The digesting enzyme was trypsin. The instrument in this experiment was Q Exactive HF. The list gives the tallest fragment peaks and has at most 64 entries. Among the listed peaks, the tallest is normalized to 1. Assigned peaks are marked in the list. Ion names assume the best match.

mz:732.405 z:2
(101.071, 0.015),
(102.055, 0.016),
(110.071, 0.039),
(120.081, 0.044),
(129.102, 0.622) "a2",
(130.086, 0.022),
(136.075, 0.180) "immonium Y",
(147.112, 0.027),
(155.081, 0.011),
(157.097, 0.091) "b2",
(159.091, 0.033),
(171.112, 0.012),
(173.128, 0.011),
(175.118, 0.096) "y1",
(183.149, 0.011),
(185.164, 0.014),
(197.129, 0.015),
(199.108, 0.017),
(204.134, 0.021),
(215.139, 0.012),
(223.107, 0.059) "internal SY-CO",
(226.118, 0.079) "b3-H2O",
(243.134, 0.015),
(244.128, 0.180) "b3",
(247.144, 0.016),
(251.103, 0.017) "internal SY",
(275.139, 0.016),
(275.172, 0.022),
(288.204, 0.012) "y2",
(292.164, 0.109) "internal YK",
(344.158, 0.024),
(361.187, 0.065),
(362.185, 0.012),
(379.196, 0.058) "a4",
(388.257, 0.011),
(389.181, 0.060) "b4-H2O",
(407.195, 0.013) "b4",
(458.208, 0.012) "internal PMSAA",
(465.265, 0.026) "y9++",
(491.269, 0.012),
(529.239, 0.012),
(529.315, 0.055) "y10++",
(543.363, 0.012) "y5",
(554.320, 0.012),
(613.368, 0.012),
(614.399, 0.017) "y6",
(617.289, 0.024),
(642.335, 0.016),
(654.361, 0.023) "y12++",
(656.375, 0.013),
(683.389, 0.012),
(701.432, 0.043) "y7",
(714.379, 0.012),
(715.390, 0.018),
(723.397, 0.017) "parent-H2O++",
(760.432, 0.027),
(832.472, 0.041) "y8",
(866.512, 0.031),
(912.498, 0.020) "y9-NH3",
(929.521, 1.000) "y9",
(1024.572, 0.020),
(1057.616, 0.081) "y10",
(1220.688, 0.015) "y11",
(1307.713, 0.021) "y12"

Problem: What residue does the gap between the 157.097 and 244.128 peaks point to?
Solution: Taking the difference yields 87.031, in agreement with serine (S), residue mass 87.032.

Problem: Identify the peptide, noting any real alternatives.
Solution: GVSYKPMSAAALLR
P(correct): 0.99